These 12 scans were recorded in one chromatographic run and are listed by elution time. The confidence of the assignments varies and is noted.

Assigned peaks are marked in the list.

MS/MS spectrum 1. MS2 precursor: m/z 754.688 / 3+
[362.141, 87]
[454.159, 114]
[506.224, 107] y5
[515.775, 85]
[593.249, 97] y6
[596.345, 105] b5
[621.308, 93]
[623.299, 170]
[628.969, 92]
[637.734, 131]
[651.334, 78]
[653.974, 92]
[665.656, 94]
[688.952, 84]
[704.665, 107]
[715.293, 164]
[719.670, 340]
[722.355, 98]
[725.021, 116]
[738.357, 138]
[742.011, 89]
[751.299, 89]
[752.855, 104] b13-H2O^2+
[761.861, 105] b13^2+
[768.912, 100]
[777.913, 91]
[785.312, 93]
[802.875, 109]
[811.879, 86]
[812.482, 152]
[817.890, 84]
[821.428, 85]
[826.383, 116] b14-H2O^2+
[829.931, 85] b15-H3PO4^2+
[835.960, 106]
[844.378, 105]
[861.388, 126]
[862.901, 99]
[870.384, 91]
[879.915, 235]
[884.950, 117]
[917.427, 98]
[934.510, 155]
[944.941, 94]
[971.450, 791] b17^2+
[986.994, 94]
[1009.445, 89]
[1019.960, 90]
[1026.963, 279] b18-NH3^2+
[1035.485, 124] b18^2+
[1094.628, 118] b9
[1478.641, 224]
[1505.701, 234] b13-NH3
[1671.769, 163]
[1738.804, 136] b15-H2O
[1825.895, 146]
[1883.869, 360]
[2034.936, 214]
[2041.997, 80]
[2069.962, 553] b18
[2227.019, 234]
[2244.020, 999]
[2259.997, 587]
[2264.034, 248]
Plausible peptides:
1. QTRPILKEQSSSS[Phospho]FSQGQSS (0.25)
2. QTRPILKEQSSS[Phospho]SFSQGQSS (0.20)
3. QTRPILKEQSS[Phospho]SSFSQGQSS (0.20)
4. QTRPILKEQS[Phospho]SSSFSQGQSS (0.15)

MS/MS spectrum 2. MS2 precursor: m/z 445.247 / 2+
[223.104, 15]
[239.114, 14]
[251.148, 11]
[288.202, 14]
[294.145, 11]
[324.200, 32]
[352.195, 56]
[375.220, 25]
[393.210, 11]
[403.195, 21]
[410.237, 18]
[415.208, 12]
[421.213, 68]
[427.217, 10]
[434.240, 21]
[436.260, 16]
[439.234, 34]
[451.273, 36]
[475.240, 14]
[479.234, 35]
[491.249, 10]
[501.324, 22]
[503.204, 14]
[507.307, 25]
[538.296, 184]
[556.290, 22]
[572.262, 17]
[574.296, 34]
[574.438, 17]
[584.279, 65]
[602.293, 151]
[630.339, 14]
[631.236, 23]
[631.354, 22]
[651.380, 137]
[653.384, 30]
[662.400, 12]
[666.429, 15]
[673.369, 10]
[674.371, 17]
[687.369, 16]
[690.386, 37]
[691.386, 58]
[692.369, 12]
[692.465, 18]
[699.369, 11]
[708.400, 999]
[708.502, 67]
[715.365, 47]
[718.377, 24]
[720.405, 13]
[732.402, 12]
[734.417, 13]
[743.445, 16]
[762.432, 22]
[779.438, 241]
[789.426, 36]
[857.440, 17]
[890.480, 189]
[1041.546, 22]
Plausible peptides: unidentified

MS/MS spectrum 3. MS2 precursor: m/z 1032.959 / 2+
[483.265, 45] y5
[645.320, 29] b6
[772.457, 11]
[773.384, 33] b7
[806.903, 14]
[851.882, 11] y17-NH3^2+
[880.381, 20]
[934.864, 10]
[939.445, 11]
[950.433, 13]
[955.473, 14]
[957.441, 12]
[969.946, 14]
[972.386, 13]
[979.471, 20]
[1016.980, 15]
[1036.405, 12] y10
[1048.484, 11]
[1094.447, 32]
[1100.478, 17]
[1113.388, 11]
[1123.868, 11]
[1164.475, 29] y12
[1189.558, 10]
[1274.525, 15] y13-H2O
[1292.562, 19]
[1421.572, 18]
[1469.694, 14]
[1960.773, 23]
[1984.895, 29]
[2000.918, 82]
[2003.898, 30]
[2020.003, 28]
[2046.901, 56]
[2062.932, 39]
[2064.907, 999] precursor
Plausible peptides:
1. TPM[Oxidation]SVLQQAGGSM[Dioxidation]MDGPGPR (0.20)
2. TPM[Oxidation]SVLQQAGGSMM[Dioxidation]DGPGPR (0.15)

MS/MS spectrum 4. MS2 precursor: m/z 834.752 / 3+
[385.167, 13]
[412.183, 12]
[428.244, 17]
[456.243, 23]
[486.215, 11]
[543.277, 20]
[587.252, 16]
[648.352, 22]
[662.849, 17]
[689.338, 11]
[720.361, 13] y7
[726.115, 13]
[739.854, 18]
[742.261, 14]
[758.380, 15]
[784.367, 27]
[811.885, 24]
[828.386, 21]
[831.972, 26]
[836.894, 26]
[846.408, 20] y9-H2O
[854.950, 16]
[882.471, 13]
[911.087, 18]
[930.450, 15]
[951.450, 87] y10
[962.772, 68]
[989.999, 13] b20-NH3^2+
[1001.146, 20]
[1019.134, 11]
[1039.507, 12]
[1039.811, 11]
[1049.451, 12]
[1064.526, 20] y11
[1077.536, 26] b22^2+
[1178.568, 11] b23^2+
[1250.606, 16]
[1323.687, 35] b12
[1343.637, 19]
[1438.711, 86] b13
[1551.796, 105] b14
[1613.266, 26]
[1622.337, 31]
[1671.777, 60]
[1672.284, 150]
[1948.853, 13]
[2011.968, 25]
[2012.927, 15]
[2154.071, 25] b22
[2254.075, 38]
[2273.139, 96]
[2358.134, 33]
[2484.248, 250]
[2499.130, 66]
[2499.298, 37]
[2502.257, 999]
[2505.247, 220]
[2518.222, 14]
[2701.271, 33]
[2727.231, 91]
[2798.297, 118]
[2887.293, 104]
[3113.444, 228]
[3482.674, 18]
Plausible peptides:
1. KTPVKEPNSENVDISSGGGVTGW[Oxidation]K (0.40)

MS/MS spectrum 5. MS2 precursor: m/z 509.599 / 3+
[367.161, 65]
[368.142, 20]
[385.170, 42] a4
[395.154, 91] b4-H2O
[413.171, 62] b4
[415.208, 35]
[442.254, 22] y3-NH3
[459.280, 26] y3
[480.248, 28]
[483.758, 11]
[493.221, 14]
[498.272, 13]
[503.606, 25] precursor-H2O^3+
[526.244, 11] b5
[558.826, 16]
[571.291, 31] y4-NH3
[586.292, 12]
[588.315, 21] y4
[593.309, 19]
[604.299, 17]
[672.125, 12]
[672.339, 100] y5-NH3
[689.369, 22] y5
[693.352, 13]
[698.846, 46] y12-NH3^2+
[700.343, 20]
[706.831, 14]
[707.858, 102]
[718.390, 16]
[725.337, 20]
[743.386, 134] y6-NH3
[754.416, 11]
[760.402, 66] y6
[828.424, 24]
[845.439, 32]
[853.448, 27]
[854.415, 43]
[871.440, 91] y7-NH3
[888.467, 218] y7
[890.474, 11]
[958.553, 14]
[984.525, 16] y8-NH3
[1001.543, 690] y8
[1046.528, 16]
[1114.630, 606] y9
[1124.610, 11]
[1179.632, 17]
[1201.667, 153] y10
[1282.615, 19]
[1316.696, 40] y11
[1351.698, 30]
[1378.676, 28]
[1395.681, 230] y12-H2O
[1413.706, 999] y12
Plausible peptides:
1. LN[Ammonia-loss]DSILQATEQRR (0.70)

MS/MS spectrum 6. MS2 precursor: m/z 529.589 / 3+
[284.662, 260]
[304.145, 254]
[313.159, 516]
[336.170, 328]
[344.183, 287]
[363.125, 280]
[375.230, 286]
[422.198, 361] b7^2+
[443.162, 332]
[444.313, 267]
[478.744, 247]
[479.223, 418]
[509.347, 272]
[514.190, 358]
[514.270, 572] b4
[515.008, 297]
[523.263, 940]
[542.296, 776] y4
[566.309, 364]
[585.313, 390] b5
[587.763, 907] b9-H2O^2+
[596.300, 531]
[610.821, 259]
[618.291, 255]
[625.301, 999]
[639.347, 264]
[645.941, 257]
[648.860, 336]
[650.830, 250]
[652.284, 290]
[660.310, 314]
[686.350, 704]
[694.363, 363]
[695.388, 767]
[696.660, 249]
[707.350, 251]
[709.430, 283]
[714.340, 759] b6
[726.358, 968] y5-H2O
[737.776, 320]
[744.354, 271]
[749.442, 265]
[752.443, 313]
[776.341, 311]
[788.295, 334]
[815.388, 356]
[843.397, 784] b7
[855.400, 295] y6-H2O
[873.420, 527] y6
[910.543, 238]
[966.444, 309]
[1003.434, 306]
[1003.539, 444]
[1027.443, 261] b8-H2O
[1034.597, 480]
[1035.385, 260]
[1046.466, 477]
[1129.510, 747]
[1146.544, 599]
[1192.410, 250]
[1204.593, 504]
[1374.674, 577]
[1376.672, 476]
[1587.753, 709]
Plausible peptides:
1. NRKDAEEW[Oxidation]FFTK (0.40)

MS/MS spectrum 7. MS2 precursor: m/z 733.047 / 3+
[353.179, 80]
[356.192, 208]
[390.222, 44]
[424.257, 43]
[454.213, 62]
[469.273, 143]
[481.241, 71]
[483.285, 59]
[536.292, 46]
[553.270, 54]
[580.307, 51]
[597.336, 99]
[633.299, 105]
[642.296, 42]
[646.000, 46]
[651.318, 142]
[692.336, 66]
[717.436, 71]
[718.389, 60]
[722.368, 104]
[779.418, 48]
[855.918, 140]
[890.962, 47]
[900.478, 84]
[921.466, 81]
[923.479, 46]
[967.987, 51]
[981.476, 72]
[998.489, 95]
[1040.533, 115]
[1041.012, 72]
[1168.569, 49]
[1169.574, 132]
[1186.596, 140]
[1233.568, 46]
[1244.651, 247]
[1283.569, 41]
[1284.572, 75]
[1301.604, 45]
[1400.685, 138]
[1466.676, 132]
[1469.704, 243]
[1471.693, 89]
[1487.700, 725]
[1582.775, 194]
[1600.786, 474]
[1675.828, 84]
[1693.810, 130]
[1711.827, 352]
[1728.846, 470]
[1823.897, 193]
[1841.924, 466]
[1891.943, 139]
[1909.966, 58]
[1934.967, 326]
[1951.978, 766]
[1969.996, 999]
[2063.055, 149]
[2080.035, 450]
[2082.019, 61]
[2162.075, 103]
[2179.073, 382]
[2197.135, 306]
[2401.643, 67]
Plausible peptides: no reliable match

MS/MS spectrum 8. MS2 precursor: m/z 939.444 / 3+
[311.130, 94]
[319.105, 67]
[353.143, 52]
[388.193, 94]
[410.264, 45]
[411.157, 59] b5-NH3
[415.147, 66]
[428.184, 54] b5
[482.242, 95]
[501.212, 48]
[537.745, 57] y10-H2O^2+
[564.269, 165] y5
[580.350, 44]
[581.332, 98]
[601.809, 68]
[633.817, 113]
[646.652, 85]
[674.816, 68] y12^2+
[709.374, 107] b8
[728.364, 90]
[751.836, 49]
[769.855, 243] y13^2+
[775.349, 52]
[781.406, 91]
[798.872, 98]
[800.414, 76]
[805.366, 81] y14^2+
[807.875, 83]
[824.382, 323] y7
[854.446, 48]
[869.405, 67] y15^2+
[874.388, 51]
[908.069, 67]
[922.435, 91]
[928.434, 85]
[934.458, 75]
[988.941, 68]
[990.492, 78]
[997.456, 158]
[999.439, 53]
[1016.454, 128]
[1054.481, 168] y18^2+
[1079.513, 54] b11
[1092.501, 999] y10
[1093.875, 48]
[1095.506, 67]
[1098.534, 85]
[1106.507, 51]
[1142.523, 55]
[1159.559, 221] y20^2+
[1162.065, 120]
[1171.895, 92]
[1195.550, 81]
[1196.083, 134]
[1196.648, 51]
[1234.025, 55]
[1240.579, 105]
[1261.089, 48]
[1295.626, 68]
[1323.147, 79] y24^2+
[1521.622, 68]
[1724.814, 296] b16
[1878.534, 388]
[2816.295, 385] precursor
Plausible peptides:
1. GNQGAAPIQNQQAW[Trp->Kynurenin]QQPGNPYSSSQR (0.40)

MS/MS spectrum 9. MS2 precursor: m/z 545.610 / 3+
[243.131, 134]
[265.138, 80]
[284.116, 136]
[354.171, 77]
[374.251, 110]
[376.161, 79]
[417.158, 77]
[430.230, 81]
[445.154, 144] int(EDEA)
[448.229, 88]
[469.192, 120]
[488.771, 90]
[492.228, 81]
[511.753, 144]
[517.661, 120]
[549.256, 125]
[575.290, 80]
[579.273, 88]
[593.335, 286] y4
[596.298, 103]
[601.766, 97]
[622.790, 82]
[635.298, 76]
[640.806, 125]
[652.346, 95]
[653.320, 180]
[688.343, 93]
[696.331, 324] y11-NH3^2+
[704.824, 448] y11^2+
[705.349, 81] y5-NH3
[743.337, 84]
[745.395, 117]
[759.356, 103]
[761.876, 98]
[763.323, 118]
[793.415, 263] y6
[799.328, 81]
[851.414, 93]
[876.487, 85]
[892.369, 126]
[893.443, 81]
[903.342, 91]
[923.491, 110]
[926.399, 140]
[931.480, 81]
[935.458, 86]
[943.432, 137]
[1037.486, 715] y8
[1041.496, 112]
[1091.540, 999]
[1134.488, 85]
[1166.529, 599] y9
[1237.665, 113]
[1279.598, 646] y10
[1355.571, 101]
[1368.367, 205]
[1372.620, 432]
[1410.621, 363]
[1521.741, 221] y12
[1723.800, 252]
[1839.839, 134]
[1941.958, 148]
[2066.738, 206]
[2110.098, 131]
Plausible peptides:
1. IIEIEDEAEKW[Trp->Kynurenin]QK (0.85)

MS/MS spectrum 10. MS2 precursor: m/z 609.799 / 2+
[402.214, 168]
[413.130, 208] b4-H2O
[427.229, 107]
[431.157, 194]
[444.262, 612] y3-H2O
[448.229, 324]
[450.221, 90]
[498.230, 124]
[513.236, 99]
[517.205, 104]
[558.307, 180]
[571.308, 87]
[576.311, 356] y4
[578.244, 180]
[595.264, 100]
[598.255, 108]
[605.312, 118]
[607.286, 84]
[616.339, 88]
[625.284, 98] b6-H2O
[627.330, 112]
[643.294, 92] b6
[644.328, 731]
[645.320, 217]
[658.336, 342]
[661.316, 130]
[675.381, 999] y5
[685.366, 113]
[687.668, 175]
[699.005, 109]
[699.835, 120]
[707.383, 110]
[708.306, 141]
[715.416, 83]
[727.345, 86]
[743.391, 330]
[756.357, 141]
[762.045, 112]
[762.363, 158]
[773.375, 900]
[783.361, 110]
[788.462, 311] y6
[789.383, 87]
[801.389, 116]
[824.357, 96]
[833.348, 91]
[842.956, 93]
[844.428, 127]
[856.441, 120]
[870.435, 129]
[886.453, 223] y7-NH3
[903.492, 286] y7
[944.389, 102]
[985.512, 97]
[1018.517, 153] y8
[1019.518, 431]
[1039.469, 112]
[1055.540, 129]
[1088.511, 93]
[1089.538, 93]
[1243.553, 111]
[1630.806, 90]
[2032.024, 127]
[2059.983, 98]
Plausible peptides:
1. EADDIVNW[Oxidation]LK (0.70)

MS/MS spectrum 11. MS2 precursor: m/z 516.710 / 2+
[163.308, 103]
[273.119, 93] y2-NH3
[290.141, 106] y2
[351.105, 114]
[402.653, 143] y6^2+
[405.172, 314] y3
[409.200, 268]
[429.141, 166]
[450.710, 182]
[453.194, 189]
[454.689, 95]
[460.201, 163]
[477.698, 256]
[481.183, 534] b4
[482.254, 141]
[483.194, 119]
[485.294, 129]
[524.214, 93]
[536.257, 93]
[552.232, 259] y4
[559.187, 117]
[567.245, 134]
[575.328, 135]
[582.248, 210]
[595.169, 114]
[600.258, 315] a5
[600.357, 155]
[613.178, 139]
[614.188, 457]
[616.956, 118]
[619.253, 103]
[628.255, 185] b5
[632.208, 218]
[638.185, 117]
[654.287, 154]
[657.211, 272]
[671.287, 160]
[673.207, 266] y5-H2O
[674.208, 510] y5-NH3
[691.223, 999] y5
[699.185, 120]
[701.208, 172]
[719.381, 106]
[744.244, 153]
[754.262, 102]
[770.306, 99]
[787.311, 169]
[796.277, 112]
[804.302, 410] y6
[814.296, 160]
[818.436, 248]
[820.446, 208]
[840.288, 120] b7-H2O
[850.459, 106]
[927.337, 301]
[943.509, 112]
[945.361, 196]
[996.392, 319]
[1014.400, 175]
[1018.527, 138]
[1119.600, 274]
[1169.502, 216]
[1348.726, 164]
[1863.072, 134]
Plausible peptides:
1. DLIDFDDR with an aluminium ion in place of three protons (+23.958 Da); the site is not settled (0.90)

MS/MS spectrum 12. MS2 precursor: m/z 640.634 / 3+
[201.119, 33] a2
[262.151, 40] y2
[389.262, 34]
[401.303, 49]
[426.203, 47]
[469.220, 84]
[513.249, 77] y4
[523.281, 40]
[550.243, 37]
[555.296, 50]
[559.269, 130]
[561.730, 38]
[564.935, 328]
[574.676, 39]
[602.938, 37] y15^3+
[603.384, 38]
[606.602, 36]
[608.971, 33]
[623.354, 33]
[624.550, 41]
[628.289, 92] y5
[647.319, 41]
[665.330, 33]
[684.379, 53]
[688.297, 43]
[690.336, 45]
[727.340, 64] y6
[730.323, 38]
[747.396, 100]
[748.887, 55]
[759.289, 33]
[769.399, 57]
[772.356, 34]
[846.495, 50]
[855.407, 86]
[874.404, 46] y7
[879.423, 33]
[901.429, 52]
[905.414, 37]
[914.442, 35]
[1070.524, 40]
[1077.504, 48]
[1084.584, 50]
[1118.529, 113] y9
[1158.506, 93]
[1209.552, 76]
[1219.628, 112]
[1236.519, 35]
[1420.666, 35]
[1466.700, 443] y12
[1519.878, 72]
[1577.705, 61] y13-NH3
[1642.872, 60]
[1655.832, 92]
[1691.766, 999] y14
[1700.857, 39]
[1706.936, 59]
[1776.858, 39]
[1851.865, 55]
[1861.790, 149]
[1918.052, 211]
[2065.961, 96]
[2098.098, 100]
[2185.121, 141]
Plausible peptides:
1. IDPQTGW[Trp->Kynurenin]PFFVDHNSR (0.55)

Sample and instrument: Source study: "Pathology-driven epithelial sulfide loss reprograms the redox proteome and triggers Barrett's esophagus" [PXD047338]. The specimen is from Homo sapiens. Conditions of this sample: material: esophageal biopsy. Cleavage enzyme: trypsin. Run on timsTOF Pro 2.